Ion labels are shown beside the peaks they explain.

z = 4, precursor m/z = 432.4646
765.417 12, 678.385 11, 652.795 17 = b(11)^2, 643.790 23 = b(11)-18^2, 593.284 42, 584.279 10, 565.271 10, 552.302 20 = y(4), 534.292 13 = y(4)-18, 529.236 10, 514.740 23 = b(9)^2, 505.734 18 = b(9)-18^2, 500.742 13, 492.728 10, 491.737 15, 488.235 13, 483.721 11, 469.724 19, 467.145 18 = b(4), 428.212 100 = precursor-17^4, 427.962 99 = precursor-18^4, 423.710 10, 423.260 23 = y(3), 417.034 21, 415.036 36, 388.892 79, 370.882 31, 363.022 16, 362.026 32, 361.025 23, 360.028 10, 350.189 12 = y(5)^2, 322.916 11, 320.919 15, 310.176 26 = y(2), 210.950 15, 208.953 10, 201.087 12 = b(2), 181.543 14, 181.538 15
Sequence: EAVELPLTHFELYK + a calcium ion in place of two protons (+37.947 Da) (site open), 40%
Precursor neutral mass: 1725.829 Da

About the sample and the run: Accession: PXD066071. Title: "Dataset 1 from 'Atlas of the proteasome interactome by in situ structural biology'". The sample was sourced from Homo sapiens. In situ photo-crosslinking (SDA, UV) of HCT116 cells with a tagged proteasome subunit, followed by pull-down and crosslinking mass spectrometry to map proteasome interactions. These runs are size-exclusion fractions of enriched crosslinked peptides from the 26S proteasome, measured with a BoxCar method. Protein digestion was performed with trypsin. Instrument used: Orbitrap Eclipse.